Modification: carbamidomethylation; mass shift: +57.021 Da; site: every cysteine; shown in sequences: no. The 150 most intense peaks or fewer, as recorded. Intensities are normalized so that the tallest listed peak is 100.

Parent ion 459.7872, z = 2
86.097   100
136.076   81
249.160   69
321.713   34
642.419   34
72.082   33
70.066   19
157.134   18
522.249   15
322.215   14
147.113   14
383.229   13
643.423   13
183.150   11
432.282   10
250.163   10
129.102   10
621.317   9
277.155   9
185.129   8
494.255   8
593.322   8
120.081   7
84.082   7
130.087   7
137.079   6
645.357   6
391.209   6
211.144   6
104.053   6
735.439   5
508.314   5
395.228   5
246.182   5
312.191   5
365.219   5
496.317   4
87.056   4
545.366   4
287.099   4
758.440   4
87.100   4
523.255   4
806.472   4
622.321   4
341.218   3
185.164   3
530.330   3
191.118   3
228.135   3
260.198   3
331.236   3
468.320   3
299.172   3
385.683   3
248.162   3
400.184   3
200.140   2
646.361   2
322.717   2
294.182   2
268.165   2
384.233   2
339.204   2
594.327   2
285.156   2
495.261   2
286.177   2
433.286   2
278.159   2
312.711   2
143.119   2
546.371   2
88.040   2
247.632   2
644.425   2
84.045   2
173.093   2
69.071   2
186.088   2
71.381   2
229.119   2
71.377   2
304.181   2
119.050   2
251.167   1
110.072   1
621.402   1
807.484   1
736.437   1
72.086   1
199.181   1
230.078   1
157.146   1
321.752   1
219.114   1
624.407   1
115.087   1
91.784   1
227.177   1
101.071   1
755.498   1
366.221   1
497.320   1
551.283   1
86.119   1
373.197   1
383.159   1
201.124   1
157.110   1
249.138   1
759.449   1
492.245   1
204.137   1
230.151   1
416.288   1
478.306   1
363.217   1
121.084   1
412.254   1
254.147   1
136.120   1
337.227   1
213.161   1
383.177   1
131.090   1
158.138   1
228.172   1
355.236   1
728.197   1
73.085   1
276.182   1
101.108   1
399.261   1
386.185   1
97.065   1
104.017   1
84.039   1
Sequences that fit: {"YLPLTALK": 0.99}
Mass error: +1.4 ppm; Matched intensity: 68%; Cleavages seen: 7 of 7; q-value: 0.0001; Protein: Retinol dehydrogenase (Rdh8, D3Z6W3); Taxon: Mus musculus; Measured neutral mass: 917.560 Da
Labelled peaks: Imm-P at 70.066; Imm-K-NH3 at 84.082; Imm-L/I at 86.097; Imm-L/I isotope at 87.100; Imm-K at 101.108; y1-H2O at 129.102; y1-NH3 at 130.087; y1-NH3 isotope at 131.090; Imm-Y at 136.076; Imm-Y isotope at 137.079; y1 at 147.113; int(AL-CO) at 157.134; int(AL-CO) isotope at 158.138; int(TA) at 173.093; int(LP-CO) at 183.150; int(AL) at 185.129; int(LP) at 211.144; a2 at 249.160; a2 isotope at 250.163; a2 2nd isotope at 251.167; y2 at 260.198; int(LTA-H2O) at 268.165; b2 at 277.155; b2 isotope at 278.159; int(LTA) at 286.177; int(PLT-H2O) at 294.182; int(PLT) at 312.191; y6-H2O++ at 312.711; y6++ at 321.713; y6++ isotope at 322.215; y6++ 2nd isotope at 322.717; y3 at 331.236; int(PLTA) at 383.229; int(PLTA) isotope at 384.233; int(LTAL) at 399.261; y4 at 432.282; y4 isotope at 433.286; int(PLTAL) at 496.317; int(PLTAL) isotope at 497.320; y5 at 545.366; y5 isotope at 546.371; y6-H2O at 624.407; y6 at 642.419; y6 isotope at 643.423; y6 2nd isotope at 644.425; y7 at 755.498

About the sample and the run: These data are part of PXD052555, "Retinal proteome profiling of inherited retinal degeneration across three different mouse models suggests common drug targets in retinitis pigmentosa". Source organism: Mus musculus. Experimental condition: material: retina; genotype: wild type; health: healthy; time: postnatal day 38; setting: dark rearing to postnatal day 28, then cyclic light rearing for 9 days; sex: female. Enzymatic digestion was performed using trypsin. Fragmentation: HCD; instrument: Q Exactive.